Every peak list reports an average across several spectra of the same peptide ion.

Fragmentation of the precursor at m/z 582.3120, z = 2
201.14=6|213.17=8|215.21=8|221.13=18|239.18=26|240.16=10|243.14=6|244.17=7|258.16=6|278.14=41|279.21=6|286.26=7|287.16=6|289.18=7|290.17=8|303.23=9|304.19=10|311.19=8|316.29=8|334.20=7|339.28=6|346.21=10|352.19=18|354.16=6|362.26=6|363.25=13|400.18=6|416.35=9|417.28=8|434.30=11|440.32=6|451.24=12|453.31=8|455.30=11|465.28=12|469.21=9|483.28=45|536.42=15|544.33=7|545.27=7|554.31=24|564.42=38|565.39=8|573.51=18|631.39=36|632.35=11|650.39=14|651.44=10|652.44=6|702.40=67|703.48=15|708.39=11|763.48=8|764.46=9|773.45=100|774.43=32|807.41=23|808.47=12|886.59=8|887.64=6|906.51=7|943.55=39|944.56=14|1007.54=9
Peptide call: GYGLAASQLQR [99%]
Molecular formula: C50H82N16O16
Calculated monoisotopic mass: 1162.6095 Da
Matched intensity: 48%
Bonds covered: 8 of 10
From protein: Probable protease SohB (sohB, P0AG14)
Stretches of unproven order: G1-Y2, Q10-R11
Fragment ions: 221.13: b2, 278.14: b3, 286.26: y2-NH3, 303.23: y2, 316.29: y5++, 363.25: a4, 416.35: y3, 434.30: a5, 544.33: y4, 573.51: precursor-H2O++, 631.39: y5, 632.35: y5 isotope, 702.40: y6, 703.48: y6 isotope, 773.45: y7, 774.43: y7 isotope, 886.59: y8, 943.55: y9, 944.56: y9 isotope

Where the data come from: The material is from Escherichia coli. Fragmented by HCD. The fragment scans are low resolution (about ±0.5 m/z).